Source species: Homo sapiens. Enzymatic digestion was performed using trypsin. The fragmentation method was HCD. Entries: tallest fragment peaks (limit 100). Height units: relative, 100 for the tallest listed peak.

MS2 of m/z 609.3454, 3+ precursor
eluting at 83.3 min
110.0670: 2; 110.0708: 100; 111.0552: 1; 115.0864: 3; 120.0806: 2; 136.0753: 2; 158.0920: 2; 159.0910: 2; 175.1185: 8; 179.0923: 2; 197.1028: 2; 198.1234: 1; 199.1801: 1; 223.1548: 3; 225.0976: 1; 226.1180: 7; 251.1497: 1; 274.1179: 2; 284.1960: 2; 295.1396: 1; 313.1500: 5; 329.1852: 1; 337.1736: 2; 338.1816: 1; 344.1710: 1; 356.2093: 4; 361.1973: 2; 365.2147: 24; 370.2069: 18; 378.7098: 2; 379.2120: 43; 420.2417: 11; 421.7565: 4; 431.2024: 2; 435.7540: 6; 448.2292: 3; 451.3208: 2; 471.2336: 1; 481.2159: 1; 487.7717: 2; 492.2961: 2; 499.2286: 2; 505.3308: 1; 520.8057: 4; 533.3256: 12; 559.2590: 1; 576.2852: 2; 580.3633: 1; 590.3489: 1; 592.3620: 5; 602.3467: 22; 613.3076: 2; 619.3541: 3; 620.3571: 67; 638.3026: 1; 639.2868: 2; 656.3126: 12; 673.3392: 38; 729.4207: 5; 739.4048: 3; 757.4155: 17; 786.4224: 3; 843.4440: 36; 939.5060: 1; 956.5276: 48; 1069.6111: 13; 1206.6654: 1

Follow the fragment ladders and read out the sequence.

At charge 3+, a precursor m/z of 609.3454 gives a neutral mass of 1825.014 Da.

y-ion ladder, read starting at the C-terminus, from H2O plus a proton (19.018):
y1 175.1185: +156.1007 = R
y2 361.1973: +186.0788 = W
y3 448.2292: +87.0319 = S
y4 576.2852: +128.0560 = Q
y5 673.3392: +97.0540 = P
y6 786.4224: +113.0832 = L/I
y7 843.4440: +57.0216 = G
y8 956.5276: +113.0836 = L/I
y9 1069.6111: +113.0835 = L/I
y10 1206.6654: +137.0543 = H
From the last y ion up to MH+: 619.36 = unidentified residues

The b-ion series, read from the N-terminus, with a start of 1.007 (one proton):
b1 420.2417: +419.2344 = D with the terminal +304.21
b2 533.3256: +113.0839 = L/I
b3 620.3571: +87.0315 = S
b4 757.4155: +137.0584 = H

We match the spectrum to (+304.21)-DLSHILGIPQSWR, calculated mass 1825.017 Da. These steps cannot tell L from I.

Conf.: 0.99
Peak labels: immonium H at 110.0708 | b3+ at 620.3571 | y8+ at 956.5276 | b4++ at 379.2120 | y5+ at 673.3392 | y7+ at 843.4440 | b3-H2O+ at 602.3467 | b4-H2O++ at 370.2069 | b4+ at 757.4155 | y9+ at 1069.6111 | b2+ at 533.3256 | y5-NH3+ at 656.3126 | b1+ at 420.2417 | y1+ at 175.1185 | internal PQ at 226.1180 | b5++ at 435.7540 | internal PQS at 313.1500 | a4+ at 729.4207 | a3+ at 592.3620 | b7++ at 520.8057 | y6+ at 786.4224 | y3+ at 448.2292 | b4-H2O+ at 739.4048 | internal HI-CO at 223.1548 | internal ILG at 284.1960 | y3-NH3+ at 431.2024 | y4+ at 576.2852 | internal SH-CO at 197.1028 | internal SW at 274.1179 | y5++ at 337.1736 | y2+ at 361.1973 | immonium W at 159.0910 | y1-NH3+ at 158.0920 | b6++ at 492.2961 | internal PQSW at 499.2286 | a2+ at 505.3308 | internal LSH at 338.1816 | internal PQ-CO at 198.1234 | y8-NH3+ at 939.5060 | y2-NH3+ at 344.1710 | internal PQS-H2O at 295.1396 | y4-NH3+ at 559.2590 | y10+ at 1206.6654 | internal HI at 251.1497 | internal SH at 225.0976